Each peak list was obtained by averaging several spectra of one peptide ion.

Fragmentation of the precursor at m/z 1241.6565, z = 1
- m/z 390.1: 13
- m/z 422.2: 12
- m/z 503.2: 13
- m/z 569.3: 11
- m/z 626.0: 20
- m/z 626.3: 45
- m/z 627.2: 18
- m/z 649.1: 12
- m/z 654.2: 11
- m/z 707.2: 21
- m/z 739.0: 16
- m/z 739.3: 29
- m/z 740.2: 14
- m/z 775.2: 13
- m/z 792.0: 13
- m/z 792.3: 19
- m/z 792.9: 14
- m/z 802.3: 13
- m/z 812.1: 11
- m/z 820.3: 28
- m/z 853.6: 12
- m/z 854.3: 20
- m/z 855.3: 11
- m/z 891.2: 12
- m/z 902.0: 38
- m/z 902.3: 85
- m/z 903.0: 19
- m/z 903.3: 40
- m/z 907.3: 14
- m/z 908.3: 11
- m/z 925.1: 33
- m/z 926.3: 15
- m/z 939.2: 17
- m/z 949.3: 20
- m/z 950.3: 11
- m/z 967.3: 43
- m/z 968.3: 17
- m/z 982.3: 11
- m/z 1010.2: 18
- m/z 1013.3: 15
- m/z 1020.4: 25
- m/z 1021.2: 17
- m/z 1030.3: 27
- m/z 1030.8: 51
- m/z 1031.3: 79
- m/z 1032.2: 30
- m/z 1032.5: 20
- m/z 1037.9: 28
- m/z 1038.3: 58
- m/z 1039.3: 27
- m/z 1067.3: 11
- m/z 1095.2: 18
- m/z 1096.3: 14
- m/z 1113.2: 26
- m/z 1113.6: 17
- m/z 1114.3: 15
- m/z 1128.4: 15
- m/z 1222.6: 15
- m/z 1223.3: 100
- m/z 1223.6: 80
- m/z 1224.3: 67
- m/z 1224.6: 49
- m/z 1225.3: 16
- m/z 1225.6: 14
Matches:
* LPEYLGFFAGK (prob. 99%)
Modified residues: none
Chemical formula: C62H88N12O15
Theoretical neutral mass: 1240.6492 Da
Bonds covered: 8 of 10
Protein: PTS system glucose-specific EIICB component (ptsG, P69786)
Residues: 140-150
Organism: Escherichia coli
Explained peaks:
- m/z 390.1: 13 unknown
- m/z 422.2: 12 y4
- m/z 503.2: 13 b4
- m/z 569.3: 11 unknown
- m/z 626.0: 20 unknown
- m/z 626.3: 45 y6
- m/z 627.2: 18 y6 13C
- m/z 649.1: 12 unknown
- m/z 654.2: 11 unknown
- m/z 707.2: 21 unknown
- m/z 739.0: 16 unknown
- m/z 739.3: 29 y7
- m/z 740.2: 14 y7 13C
- m/z 775.2: 13 unknown
- m/z 792.0: 13 unknown
- m/z 792.3: 19 a7
- m/z 792.9: 14 unknown
- m/z 802.3: 13 b7-H2O
- m/z 812.1: 11 unknown
- m/z 820.3: 28 b7
- m/z 853.6: 12 unknown
- m/z 854.3: 20 unknown
- m/z 855.3: 11 unknown
- m/z 891.2: 12 unknown
- m/z 902.0: 38 unknown
- m/z 902.3: 85 y8
- m/z 903.0: 19 unknown
- m/z 903.3: 40 unknown
- m/z 907.3: 14 unknown
- m/z 908.3: 11 unknown
- m/z 925.1: 33 unknown
- m/z 926.3: 15 unknown
- m/z 939.2: 17 unknown
- m/z 949.3: 20 b8-H2O
- m/z 950.3: 11 b8-H2O 13C
- m/z 967.3: 43 b8
- m/z 968.3: 17 b8 13C
- m/z 982.3: 11 unknown
- m/z 1010.2: 18 unknown
- m/z 1013.3: 15 y9-H2O
- m/z 1020.4: 25 b9-H2O
- m/z 1021.2: 17 unknown
- m/z 1030.3: 27 unknown
- m/z 1030.8: 51 unknown
- m/z 1031.3: 79 y9
- m/z 1032.2: 30 y9 13C
- m/z 1032.5: 20 unknown
- m/z 1037.9: 28 unknown
- m/z 1038.3: 58 b9
- m/z 1039.3: 27 b9 13C
- m/z 1067.3: 11 a10
- m/z 1095.2: 18 unknown
- m/z 1096.3: 14 unknown
- m/z 1113.2: 26 unknown
- m/z 1113.6: 17 unknown
- m/z 1114.3: 15 unknown
- m/z 1128.4: 15 y10
- m/z 1222.6: 15 unknown
- m/z 1223.3: 100 precursor-H2O
- m/z 1223.6: 80 unknown
- m/z 1224.3: 67 unknown
- m/z 1224.6: 49 unknown
- m/z 1225.3: 16 unknown
- m/z 1225.6: 14 unknown

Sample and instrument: The origin of the sample is Escherichia coli. Tandem mass spectra were obtained by CID. MS2 resolution: low (0.5 m/z tolerance).